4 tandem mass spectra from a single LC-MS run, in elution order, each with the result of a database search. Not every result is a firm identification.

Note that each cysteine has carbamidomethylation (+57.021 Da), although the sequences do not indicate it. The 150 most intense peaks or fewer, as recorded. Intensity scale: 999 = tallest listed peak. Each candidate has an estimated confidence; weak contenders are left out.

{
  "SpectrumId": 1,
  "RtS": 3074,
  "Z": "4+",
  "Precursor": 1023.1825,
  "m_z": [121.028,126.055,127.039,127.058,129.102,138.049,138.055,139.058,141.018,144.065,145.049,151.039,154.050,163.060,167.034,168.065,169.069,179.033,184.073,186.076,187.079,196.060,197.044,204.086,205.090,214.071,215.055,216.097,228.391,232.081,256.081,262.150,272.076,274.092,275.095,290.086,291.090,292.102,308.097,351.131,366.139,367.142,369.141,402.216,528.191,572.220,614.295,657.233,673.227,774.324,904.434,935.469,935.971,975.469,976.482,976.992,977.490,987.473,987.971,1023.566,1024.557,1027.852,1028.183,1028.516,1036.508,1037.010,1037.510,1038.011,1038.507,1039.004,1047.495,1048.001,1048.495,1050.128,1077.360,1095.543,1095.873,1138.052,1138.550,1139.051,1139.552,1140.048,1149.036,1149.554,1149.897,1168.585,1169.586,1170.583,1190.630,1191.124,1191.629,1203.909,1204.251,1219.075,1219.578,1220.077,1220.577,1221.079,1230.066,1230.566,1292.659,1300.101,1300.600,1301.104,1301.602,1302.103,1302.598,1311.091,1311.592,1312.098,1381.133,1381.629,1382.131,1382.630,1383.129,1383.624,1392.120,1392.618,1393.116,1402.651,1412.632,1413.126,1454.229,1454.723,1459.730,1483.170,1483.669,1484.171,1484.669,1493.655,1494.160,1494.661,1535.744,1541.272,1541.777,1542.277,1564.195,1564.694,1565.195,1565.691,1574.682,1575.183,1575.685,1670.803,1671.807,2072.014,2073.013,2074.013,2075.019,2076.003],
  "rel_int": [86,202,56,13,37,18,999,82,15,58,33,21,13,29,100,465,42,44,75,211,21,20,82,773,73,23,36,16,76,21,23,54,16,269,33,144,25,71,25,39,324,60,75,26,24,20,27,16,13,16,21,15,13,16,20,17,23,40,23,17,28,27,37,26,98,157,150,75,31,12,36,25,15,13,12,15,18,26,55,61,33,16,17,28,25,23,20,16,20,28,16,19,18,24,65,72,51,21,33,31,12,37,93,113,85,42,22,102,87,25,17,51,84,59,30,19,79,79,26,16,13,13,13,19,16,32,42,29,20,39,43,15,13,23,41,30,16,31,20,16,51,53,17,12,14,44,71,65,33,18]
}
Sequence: KLCPDCPLLAPLN(HexNAc4Hex5NeuAc1NeuGc1)DSR
Reliability: 0.90
Molecular formula: C163H269N29O87S2 | Explained intensity: 64% | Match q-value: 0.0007 | Neutral mass: 4088.701 Da | Residues the ladder does not order: K1-C3, P4-D5, P7-A10, P11-D14, S15-R16
What each peak is: HexNAc fragment = 138.055, HexNAc fragment isotope = 139.058, HexNAc fragment = 144.065, HexNAc-2H2O = 168.065, HexNAc-2H2O isotope = 169.069, HexNAc-H2O = 186.076, HexNAc-H2O isotope = 187.079, HexNAc = 204.086, HexNAc isotope = 205.090, y2 = 262.150, NeuAc-H2O = 274.092, NeuAc-H2O isotope = 275.095, NeuGc-H2O = 290.086, NeuGc-H2O isotope = 291.090, NeuAc = 292.102, NeuGc = 308.097, HexHexNAc = 366.139, HexHexNAc isotope = 367.142, b3 = 402.216, Hex2HexNAc = 528.191, b5 = 614.295, HexHexNAcNeuAc = 657.233, b6 = 774.324, Y1^2 = 1036.508, Y1^2 isotope = 1037.010, Y1^2 2nd isotope = 1037.510, Y1^2 3rd isotope = 1038.011, Y2^2 = 1138.052, Y2^2 isotope = 1138.550, Y2^2 2nd isotope = 1139.051, Y2^2 3rd isotope = 1139.552, b10 = 1168.585, b10 isotope = 1169.586, b10 2nd isotope = 1170.583, Y3^2 = 1219.075, Y3^2 isotope = 1219.578, Y3^2 2nd isotope = 1220.077, Y3^2 3rd isotope = 1220.577, Y4^2 = 1300.101, Y4^2 isotope = 1300.600, Y4^2 2nd isotope = 1301.104, Y4^2 3rd isotope = 1301.602, Y5^2 = 1381.133, Y5^2 isotope = 1381.629, Y5^2 2nd isotope = 1382.131, Y5^2 3rd isotope = 1382.630, Y1 = 2072.014, Y1 isotope = 2073.013, Y1 2nd isotope = 2074.013, Y1 3rd isotope = 2075.019

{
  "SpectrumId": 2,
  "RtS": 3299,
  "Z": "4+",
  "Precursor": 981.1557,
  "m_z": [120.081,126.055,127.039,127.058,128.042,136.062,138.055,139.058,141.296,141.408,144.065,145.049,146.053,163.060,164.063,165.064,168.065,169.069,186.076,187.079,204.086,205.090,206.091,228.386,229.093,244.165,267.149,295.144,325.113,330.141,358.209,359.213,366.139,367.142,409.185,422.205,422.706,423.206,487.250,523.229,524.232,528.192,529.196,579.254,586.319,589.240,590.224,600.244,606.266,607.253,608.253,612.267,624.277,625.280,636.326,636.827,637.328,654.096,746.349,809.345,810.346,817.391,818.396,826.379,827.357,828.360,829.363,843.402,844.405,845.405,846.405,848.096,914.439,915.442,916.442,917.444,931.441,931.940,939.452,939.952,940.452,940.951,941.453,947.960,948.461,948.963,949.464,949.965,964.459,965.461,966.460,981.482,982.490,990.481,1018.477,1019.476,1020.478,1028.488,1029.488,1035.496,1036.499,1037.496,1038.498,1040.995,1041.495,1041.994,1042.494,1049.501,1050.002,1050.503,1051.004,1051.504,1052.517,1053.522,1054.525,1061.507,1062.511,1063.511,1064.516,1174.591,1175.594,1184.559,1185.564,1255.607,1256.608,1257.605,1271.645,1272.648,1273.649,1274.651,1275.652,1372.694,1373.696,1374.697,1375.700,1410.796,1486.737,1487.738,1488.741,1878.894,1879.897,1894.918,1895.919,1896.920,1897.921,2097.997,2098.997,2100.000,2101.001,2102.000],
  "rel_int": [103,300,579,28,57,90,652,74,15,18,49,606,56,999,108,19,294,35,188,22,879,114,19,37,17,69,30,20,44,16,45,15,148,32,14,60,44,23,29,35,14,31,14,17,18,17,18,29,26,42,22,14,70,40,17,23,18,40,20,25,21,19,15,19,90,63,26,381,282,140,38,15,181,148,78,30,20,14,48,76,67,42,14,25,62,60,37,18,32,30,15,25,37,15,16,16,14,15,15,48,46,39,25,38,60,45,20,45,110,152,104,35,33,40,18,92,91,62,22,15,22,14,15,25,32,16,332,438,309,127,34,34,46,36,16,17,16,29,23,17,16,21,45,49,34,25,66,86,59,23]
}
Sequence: FFN(HexNAc2Hex10)NTPLFAPCVENPK
Reliability: 0.90
Molecular formula: C164H253N23O84S | Explained intensity: 61% | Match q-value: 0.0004 | Neutral mass: 3920.594 Da | Residues the ladder does not order: P15-K16
What each peak is: immonium F = 120.081, HexNAc fragment = 138.055, HexNAc fragment isotope = 139.058, HexNAc fragment = 144.065, HexNAc-2H2O = 168.065, HexNAc-2H2O isotope = 169.069, HexNAc-H2O = 186.076, HexNAc-H2O isotope = 187.079, HexNAc = 204.086, HexNAc isotope = 205.090, HexNAc 2nd isotope = 206.091, int(NN) = 229.093, y2 = 244.165, a2 = 267.149, b2 = 295.144, int(NNT) = 330.141, y3 = 358.209, y3 isotope = 359.213, HexHexNAc = 366.139, HexHexNAc isotope = 367.142, b3 = 409.185, y7^2 = 422.205, y7^2 isotope = 422.706, y7^2 2nd isotope = 423.206, y4 = 487.250, b4 = 523.229, b4 isotope = 524.232, Hex2HexNAc = 528.192, Hex2HexNAc isotope = 529.196, y5 = 586.319, int(PCVEN) = 600.244, b5-H2O = 606.266, b5-NH3 = 607.253, b5-NH3 isotope = 608.253, b5 = 624.277, b5 isotope = 625.280, y11^2 = 636.326, y11^2 isotope = 636.827, y11^2 2nd isotope = 637.328, y6 = 746.349, b7-NH3 = 817.391, b7-NH3 isotope = 818.396, y7-NH3 = 826.379, y7 = 843.402, y7 isotope = 844.405, y7 2nd isotope = 845.405, y7 3rd isotope = 846.405, y8 = 914.439, y8 isotope = 915.442, y8 2nd isotope = 916.442, y8 3rd isotope = 917.444, Y0^2 = 947.960, b8-NH3 = 964.459, b8-NH3 isotope = 965.461, b8-NH3 2nd isotope = 966.460, b9-NH3 = 1035.496, b9-NH3 isotope = 1036.499, b9-NH3 2nd isotope = 1037.496, b9-NH3 3rd isotope = 1038.498, Y1^2 = 1049.501, Y1^2 isotope = 1050.002, Y1^2 2nd isotope = 1050.503, Y1^2 3rd isotope = 1051.004, y9 = 1061.507, y9 isotope = 1062.511, y9 2nd isotope = 1063.511, y9 3rd isotope = 1064.516, y10 = 1174.591, y11 = 1271.645, y11 isotope = 1272.648, y11 2nd isotope = 1273.649, y11 3rd isotope = 1274.651, y12 = 1372.694, y12 isotope = 1373.696, y12 2nd isotope = 1374.697, y12 3rd isotope = 1375.700, y13 = 1486.737, y13 isotope = 1487.738, y13 2nd isotope = 1488.741, Y0 = 1894.918, Y0 isotope = 1895.919, Y0 2nd isotope = 1896.920, Y0 3rd isotope = 1897.921, Y1 = 2097.997

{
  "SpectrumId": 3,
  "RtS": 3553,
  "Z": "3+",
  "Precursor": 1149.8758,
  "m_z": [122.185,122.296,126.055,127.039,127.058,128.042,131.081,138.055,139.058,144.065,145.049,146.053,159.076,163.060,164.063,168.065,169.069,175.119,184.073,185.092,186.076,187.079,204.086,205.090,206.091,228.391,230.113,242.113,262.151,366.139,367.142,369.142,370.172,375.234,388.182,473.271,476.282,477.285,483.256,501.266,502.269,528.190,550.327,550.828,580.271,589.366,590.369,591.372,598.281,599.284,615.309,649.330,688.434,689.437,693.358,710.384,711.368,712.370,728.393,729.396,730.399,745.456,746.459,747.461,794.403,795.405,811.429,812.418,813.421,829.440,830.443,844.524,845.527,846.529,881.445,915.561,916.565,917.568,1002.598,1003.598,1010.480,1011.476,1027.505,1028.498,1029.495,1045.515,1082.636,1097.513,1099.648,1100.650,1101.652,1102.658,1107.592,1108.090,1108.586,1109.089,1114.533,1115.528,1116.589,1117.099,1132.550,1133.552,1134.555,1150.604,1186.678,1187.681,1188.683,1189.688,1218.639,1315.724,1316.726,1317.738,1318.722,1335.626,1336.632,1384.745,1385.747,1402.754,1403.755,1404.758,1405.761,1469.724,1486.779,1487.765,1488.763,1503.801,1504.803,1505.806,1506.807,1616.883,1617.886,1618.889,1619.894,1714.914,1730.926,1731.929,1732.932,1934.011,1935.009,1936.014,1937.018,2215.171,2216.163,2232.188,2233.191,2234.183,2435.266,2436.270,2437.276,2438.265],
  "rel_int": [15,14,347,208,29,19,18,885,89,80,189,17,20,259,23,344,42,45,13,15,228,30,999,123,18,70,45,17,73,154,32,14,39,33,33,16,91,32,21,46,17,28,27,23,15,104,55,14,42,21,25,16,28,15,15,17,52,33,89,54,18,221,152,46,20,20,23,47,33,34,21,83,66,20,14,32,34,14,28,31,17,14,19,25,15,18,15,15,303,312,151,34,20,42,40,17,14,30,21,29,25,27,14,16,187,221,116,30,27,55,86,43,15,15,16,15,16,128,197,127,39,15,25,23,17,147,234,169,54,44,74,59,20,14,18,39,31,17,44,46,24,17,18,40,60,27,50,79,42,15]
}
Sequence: unassigned
Neutral mass: 3446.606 Da

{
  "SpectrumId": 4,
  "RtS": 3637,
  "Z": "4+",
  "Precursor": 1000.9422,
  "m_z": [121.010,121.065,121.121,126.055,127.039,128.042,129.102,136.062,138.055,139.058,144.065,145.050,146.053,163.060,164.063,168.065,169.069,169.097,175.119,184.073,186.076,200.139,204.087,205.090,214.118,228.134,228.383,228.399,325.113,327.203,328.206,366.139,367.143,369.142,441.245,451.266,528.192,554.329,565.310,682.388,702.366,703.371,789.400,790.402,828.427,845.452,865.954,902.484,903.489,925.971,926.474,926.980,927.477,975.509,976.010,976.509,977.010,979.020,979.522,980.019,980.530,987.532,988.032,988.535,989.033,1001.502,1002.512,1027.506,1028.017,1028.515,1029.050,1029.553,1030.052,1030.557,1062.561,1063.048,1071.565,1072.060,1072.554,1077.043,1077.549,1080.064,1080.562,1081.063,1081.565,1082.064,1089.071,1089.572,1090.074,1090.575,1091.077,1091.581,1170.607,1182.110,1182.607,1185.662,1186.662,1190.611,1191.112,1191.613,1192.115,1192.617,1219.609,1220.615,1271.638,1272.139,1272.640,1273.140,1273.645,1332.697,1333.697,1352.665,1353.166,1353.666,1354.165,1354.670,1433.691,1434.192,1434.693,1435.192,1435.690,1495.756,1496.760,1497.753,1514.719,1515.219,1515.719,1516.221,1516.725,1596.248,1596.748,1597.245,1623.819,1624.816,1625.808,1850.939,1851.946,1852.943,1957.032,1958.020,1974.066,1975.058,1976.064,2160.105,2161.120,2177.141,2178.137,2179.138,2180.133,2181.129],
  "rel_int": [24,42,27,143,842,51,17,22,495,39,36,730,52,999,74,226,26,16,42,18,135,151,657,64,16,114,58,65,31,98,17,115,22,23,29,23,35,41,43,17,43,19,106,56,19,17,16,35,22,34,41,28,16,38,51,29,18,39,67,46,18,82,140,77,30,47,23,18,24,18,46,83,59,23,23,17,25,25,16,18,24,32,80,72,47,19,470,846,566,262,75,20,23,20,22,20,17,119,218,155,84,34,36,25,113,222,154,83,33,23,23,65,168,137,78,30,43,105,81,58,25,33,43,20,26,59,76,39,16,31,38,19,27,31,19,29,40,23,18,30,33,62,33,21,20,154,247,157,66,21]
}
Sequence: NLVNLQYLN(HexNAc2Hex10)ISHNYIR
Reliability: 0.90
Molecular formula: C165H266N28O85 | Explained intensity: 59% | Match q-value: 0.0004 | Neutral mass: 3999.740 Da | Residues the ladder does not order: N1-L2, L8-N9, Y14-I15
What each peak is: HexNAc fragment = 138.055, HexNAc fragment isotope = 139.058, HexNAc fragment = 144.065, HexNAc-2H2O = 168.065, HexNAc-2H2O isotope = 169.069, y1 = 175.119, HexNAc-H2O = 186.076, a2 = 200.139, HexNAc = 204.087, HexNAc isotope = 205.090, b2 = 228.134, b3 = 327.203, b3 isotope = 328.206, HexHexNAc = 366.139, HexHexNAc isotope = 367.143, b4 = 441.245, y3 = 451.266, Hex2HexNAc = 528.192, b5 = 554.329, y4 = 565.310, b6 = 682.388, y5 = 702.366, y5 isotope = 703.371, y6 = 789.400, y6 isotope = 790.402, b7-NH3 = 828.427, b7 = 845.452, y7 = 902.484, y7 isotope = 903.489, Y0^2 = 987.532, Y0^2 isotope = 988.032, Y0^2 2nd isotope = 988.535, Y0^2 3rd isotope = 989.033, Y1^2 = 1089.071, Y1^2 isotope = 1089.572, Y1^2 2nd isotope = 1090.074, Y1^2 3rd isotope = 1090.575, b10 = 1185.662, b10 isotope = 1186.662, Y2^2 = 1190.611, Y2^2 isotope = 1191.112, Y2^2 2nd isotope = 1191.613, Y2^2 3rd isotope = 1192.115, Y3^2 = 1271.638, Y3^2 isotope = 1272.139, Y3^2 2nd isotope = 1272.640, Y3^2 3rd isotope = 1273.140, Y4^2 = 1352.665, Y4^2 isotope = 1353.166, Y4^2 2nd isotope = 1353.666, Y4^2 3rd isotope = 1354.165, Y5^2 = 1433.691, Y5^2 isotope = 1434.192, Y5^2 2nd isotope = 1434.693, Y5^2 3rd isotope = 1435.192, Y0 = 1974.066, Y0 isotope = 1975.058, Y0 2nd isotope = 1976.064, Y1 = 2177.141, Y1 isotope = 2178.137, Y1 2nd isotope = 2179.138, Y1 3rd isotope = 2180.133

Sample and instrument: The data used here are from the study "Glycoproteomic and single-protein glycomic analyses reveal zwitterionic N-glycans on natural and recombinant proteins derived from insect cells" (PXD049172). Organisms in this study: Spodoptera frugiperda and Trichoplusia ni. Sf9 cells grown 4 days in plain IPL-41 medium, lysed in urea, reduced, alkylated and trypsin-digested; C18-SPE cleanup, then IP-HILIC (TSK-Amide 80) glycopeptide fractionation; data-dependent nanoLC-ESI-MS/MS on an Orbitrap Exploris 480. Experimental condition: strain: Sf9; material: whole cell lysate; medium: IPL-41 medium without additives; time: 4 days; extract: tryptic glycopeptides, IP-HILIC enriched; fraction: IP-HILIC fraction 35. Proteins were proteolysed with trypsin. The mass spectrometer used for acquisition was Orbitrap Exploris 480.